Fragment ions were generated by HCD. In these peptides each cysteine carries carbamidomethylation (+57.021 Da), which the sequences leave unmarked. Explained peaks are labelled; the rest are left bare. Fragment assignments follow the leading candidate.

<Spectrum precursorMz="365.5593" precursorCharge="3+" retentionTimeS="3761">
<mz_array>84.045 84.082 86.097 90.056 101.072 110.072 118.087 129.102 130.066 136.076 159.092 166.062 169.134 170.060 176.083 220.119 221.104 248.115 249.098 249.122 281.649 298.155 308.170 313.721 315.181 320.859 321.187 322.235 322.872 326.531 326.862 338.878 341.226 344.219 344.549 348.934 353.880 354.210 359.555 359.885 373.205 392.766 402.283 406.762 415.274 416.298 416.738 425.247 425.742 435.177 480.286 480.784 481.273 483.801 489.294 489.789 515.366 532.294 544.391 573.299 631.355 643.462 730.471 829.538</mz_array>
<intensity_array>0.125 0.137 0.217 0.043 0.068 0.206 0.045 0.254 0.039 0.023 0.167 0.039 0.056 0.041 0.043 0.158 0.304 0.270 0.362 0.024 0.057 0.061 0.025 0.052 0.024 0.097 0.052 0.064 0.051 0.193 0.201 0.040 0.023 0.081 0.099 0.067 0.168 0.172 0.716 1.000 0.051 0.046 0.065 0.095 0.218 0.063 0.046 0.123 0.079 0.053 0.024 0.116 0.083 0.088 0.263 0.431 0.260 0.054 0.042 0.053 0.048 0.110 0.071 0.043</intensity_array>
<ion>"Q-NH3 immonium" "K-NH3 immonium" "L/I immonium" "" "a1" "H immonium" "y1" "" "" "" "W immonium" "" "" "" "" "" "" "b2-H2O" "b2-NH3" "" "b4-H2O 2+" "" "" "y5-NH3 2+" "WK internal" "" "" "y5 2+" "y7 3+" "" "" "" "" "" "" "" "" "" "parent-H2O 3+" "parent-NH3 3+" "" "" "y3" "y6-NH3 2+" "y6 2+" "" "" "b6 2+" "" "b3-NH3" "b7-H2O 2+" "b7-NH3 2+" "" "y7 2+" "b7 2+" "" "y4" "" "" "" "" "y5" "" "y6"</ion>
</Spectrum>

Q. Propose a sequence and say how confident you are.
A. QHWKLRKV
Reliability: 0.99